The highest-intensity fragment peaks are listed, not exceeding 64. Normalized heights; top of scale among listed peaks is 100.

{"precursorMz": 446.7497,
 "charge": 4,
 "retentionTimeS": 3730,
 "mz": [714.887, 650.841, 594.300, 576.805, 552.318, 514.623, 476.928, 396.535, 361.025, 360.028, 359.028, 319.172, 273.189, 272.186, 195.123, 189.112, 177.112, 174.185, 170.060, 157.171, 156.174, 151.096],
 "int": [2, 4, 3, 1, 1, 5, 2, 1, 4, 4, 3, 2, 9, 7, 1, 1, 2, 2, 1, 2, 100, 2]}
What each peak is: y3 = 319.172, y10+++ = 396.535, y12+++ = 476.928, y13+++ = 514.623, y14+++ = 552.318, y10++ = 594.300, y11++ = 650.841, y12++ = 714.887
Possible identities:
  [Acetyl]-SILKIHAREIFDSRG, 90%
Modified residues: acetylation on the N-terminus
Molecular formula: C79H130N24O23
Precursor mass error: -2.4 ppm
Share of listed intensity explained: 13%
Bond coverage: 6 of 14
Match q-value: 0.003
From protein: Alpha-enolase (ENO1, P06733)
Position in protein: 2-16
Neutral mass: 1782.970 Da
Order taken from the database: H6-D12, S13-G15

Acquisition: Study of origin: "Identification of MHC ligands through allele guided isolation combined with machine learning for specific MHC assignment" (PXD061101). The origin of the sample is Homo sapiens. These peptides were analyzed without prior protease digestion. MS2 spectra: HCD, acquired on Q Exactive.